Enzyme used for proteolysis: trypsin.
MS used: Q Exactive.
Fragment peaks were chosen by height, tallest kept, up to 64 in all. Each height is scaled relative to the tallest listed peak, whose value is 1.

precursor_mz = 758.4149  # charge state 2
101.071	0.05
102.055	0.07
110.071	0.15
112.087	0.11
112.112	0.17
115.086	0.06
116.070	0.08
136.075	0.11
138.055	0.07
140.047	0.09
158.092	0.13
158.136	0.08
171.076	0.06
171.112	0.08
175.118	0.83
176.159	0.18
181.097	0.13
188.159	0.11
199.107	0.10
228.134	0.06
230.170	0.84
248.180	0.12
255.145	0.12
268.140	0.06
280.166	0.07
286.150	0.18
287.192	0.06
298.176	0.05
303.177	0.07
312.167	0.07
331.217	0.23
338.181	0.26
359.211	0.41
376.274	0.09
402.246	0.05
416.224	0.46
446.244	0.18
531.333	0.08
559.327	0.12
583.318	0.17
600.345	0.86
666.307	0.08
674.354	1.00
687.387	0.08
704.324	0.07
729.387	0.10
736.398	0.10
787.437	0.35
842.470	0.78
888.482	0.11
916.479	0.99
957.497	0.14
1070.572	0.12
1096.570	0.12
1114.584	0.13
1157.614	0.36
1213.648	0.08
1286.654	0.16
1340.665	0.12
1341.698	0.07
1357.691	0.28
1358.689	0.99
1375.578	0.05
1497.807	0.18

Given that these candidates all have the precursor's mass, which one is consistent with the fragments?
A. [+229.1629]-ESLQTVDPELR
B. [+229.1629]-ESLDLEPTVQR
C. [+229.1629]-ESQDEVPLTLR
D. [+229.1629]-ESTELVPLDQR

It is B, [+229.1629]-ESLDLEPTVQR.

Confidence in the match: confident
Explained peaks:
175.12  y1 +R
303.18  y2 +Q
402.25  y3 +V
600.35  y5 +PT
729.39  y6 +E
842.47  y7 +L
957.50  y8 +D
1070.57  y9 +L
1157.61  y10 +S
359.21  b1 +[+229.1629]-E
446.24  b2 +S
559.33  b3 +L
674.35  b4 +D
787.44  b5 +L
916.48  b6 +E
1114.58  b8 +PT
1213.65  b9 +V
1341.70  b10 +Q
158.09  y1-NH3
286.15  y2-NH3
583.32  y5-NH3
1096.57  b8-H2O
331.22  a1
531.33  a3
888.48  a6
171.11  PT-CO internal
181.10  PT-H2O internal
199.11  PT internal
228.13  VQ internal
280.17  PTV-H2O internal
298.18  PTV internal
101.07  Q immonium
102.06  E immonium
112.09  R-NH3 immonium
230.17  tag ion